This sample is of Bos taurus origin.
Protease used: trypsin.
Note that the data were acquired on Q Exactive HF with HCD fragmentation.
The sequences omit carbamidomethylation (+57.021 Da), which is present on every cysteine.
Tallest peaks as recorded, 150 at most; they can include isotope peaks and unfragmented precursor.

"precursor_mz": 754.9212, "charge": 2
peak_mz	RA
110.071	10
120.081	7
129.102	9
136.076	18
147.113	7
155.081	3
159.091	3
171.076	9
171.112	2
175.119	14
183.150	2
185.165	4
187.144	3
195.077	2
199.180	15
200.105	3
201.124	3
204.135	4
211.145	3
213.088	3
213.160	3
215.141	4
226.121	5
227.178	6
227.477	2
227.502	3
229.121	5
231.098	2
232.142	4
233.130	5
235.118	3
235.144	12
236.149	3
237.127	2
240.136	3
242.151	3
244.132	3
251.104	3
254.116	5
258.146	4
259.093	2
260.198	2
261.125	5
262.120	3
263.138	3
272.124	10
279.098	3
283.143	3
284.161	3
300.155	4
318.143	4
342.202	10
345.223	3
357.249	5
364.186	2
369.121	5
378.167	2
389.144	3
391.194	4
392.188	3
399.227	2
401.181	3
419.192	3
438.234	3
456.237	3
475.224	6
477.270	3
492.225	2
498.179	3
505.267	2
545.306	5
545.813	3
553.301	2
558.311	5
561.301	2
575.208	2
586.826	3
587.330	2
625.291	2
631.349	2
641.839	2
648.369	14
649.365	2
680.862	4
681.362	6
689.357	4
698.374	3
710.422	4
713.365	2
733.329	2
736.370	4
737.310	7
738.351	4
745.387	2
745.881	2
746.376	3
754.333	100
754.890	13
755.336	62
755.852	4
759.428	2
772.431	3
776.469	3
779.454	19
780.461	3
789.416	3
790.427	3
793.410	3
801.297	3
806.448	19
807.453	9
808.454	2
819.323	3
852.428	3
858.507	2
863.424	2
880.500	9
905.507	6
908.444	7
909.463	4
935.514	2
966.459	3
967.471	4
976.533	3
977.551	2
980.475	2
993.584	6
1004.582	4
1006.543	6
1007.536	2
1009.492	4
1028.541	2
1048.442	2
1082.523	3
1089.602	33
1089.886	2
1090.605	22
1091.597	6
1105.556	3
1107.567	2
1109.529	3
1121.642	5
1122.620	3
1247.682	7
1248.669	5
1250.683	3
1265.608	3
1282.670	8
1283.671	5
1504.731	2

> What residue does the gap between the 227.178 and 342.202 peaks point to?
Delta = 115.024; match: aspartate (D) (residue mass 115.027).

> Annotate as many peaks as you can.
- y1 +K, 147.113
- y3 +YQ, 438.234
- y5 +PL, 648.369
- y6 +K, 776.469
- y7 +E, 905.507
- y8 +V, 1004.582
- y10 +DY, 1282.670
- y10(2+), 641.839
- y11(2+) +L, 698.374
- b2 +LL, 227.178
- b3 +D, 342.202
- b4 +Y, 505.267
- y1-H2O, 129.102
- y2-NH3, 258.146
- y5-NH3, 631.349
- y6-NH3, 759.428
- a2, 199.180
- a4, 477.270
- imm. Y, 136.076
- y10+i, 1283.671

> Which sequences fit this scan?
LLDYVEKPLYQK
Chance of being right: 0.99

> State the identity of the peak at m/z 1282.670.
m/z 1282.670 = y10; the last 10 residues (DYVEKPLYQK), charge 1+.

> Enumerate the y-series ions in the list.
y1, y3, y5, y6, y7, y8, y10 and y11.

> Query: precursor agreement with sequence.
The theoretical m/z is 754.9216, which gives an error of -0.5 ppm.

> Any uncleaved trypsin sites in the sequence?
Zero missed sites.